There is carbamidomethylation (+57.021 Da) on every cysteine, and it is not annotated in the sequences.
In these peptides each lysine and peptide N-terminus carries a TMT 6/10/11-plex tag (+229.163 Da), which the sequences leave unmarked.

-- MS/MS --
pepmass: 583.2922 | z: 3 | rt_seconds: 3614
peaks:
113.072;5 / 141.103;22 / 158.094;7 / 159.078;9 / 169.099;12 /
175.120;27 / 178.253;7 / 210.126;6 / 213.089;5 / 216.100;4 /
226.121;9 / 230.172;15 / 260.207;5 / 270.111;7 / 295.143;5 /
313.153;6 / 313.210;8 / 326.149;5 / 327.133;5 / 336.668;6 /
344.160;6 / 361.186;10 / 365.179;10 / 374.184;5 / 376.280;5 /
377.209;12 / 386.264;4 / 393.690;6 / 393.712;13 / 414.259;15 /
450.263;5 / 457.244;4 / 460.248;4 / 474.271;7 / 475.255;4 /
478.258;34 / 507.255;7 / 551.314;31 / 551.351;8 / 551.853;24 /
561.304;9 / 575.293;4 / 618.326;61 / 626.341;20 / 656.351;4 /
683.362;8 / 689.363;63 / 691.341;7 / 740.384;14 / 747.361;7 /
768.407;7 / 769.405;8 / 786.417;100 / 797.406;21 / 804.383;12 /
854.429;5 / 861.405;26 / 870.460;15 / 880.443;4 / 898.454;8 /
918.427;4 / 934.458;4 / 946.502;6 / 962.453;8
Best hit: M[+15.9949]TPDGGGTPAGSLGER
Confidence in the match: confident
Modified residues: oxidation on M1
Theoretical neutral mass: 1746.8410 Da
Precursor error: +7.9 ppm
Share of listed intensity explained: 75%
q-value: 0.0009
Source protein: Superoxide dismutase (Dhaf_1236, B8G178)
Taxon: Desulfitobacterium hafniense
Specificity: one end was not made by the enzyme
Residues the ladder does not order: P3-G5, G14-E15
Peak labels: y1+ 175.120, y3+ 361.186, y4+ 474.271, y5+ 561.304, y6+ 618.326, y7+ 689.363, y8+ 786.417, y8++ 393.712, b1+ 377.209, b2+ 478.258, b5+ 747.361, b6+ 804.383, b7+ 861.405, b8+ 962.453, y1-NH3+ 158.094, y3-NH3+ 344.160, y4-NH3+ 457.244, y7-NH3++ 336.668, y8-H2O+ 768.407, b2-CH4SO+ 414.259, b2-H2O+ 460.248, b4-CH4SO+ 626.341, b5-CH4SO+ 683.362, b6-CH4SO+ 740.384, b7-CH4SO+ 797.406, b8-CH4SO+ 898.454, a2+ 450.263, a8+ 934.458, int PA-CO 141.103, int GT 159.078, int PA 169.099, int PD 213.089, int GGT 216.100, int PAG 226.121, int PDG 270.111, int GGTP 313.153, int PDGG 327.133, cleaved tag 230.172

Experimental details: Biological source: Desulfitobacterium hafniense DCB-2. Conditions of this sample: strain: DCB-2; material: cells; extract: OFF-Gel peptide fraction; fraction: 01. Enzyme: trypsin. Fragmentation: HCD; instrument: Orbitrap Fusion Lumos.